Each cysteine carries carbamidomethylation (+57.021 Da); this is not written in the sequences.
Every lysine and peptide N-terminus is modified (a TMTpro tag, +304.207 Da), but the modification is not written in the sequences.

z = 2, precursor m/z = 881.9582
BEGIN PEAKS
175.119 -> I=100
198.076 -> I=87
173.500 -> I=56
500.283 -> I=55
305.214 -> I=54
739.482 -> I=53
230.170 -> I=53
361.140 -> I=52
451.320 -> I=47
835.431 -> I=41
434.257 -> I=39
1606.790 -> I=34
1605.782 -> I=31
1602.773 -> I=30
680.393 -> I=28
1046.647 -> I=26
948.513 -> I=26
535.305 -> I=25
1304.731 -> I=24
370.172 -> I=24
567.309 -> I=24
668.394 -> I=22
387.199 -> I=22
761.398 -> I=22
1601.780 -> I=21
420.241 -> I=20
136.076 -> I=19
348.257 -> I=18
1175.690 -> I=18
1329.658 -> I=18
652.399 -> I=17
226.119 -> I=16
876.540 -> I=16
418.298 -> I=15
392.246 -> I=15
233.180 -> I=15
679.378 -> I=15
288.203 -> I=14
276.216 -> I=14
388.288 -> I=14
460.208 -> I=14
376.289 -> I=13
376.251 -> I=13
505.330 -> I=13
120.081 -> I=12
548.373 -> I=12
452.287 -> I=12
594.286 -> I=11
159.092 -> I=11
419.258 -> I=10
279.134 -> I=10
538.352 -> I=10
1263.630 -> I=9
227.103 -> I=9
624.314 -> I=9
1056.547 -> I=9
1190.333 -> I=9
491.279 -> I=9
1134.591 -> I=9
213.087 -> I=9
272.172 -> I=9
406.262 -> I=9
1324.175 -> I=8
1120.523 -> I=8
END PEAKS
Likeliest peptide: ECLQLWEIPDR
Certainty: 99%
Monoisotopic mass: 1761.9044 Da; Precursor mass error: -1.5 ppm; Cleavages seen: 9 of 10; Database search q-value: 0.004; Protein match: Cap-specific mRNA (nucleoside-2'-O-)-methyltransferase 1 (Cmtr1, Q5U2Z5); Protein positions: 533-543; Taxon: Rattus norvegicus; Stretches of unproven order: P9-D10
Identified fragments: imm(W) (159.092), y1 (175.119), whole tag (305.214), y3-NH3 (370.172), y3 (387.199), a1 (406.262), b1 (434.257), y4 (500.283), b2 (594.286), a3 (679.378), b4 (835.431), b5 (948.513), y8 (1056.547), b6 (1134.591), b7 (1263.630), y10 (1329.658)

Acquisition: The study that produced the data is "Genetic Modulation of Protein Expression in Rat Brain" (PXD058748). Taxonomy: Rattus norvegicus. Sample details: material: whole brain. Proteolysis was carried out with trypsin. MS instrument: Orbitrap Fusion | fragmentation: HCD.